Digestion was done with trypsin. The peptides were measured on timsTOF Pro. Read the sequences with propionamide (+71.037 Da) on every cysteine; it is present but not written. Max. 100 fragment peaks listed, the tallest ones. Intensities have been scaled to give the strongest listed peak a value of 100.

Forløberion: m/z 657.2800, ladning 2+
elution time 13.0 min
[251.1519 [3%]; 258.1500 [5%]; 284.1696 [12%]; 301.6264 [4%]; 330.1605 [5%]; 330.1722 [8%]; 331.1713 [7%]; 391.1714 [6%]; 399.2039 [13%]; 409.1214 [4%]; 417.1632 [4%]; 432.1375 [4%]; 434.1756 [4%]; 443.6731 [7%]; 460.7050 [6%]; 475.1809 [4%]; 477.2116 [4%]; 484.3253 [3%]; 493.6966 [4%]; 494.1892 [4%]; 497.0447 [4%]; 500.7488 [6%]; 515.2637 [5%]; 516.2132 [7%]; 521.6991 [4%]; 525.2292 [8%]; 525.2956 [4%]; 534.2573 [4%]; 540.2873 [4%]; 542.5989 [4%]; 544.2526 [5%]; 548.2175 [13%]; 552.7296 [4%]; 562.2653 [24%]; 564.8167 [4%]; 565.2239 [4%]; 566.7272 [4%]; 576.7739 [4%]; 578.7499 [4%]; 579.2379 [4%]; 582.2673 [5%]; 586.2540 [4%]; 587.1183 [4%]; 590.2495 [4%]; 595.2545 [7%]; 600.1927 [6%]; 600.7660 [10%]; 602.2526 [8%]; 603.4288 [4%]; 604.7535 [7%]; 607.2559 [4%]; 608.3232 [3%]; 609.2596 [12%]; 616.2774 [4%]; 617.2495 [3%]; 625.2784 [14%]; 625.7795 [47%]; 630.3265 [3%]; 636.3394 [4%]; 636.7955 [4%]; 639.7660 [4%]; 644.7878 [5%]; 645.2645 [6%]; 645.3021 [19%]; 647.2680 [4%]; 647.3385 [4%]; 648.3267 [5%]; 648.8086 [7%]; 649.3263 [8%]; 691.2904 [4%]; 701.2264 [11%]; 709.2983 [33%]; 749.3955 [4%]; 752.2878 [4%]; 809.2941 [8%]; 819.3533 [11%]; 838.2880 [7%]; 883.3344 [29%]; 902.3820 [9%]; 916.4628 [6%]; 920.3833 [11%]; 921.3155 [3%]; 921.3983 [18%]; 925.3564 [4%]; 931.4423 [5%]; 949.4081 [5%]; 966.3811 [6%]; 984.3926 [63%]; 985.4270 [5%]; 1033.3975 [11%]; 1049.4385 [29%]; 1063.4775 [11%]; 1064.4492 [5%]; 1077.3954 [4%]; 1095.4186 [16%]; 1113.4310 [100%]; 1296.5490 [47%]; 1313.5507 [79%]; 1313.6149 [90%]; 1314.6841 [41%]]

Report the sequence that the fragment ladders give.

Given a precursor m/z of 657.2800 and a charge of 2+, the neutral mass equals 1312.545 Da.

y ions in order from the C-terminus, measured from water plus a proton (19.018):
y2 284.1696: +265.1518 = a gap (could be H + K, in either order)
y3 399.2039: +115.0343 = D
y4 562.2653: +163.0614 = Y
y5 709.2983: +147.0330 = M(+15.99)
y6 883.3344: +174.0361 = C(+71.04)
y7 984.3926: +101.0582 = T
y8 1113.4310: +129.0384 = E
Interval from the last y ion to the full peptide (MH+): 200.12 = a gap (could be L/I + S, or T + V, in either order)

Series: b; read from: N-terminus; start: a proton (1.007):
b ion 330.1605: +329.1532 = a stretch of undetermined residues
b ion 752.2878: +422.1273 = a stretch of undetermined residues

Sequence with mass gaps: <200.12>ETCM(ox)YD<265.1518>.

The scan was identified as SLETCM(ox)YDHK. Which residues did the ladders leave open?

- SL: calculated 200.116, observed 200.12
- HK: calculated 265.154, observed 265.1518
Its calculated mass is 1312.543 Da, and the precursor gives 1312.545.

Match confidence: 0.99
Explained peaks:
| m/z | ion |
|---|---|
| 284.1696 | y(2) |
| 330.1605 | b(3) |
| 399.2039 | y(3) |
| 544.2526 | y(4)-H2O |
| 548.2175 | y(8)-H2O^2 |
| 562.2653 | y(4) |
| 604.7535 | y(9)-H2O^2 |
| 625.2784 | precursor-CH4SO^2 |
| 645.3021 | y(5)-CH4SO |
| 691.2904 | y(5)-H2O |
| 709.2983 | y(5) |
| 752.2878 | b(6) |
| 883.3344 | y(6) |
| 966.3811 | y(7)-H2O |
| 984.3926 | y(7) |
| 1049.4385 | y(8)-CH4SO |
| 1095.4186 | y(8)-H2O |
| 1113.4310 | y(8) |
| 1313.5507 | precursor |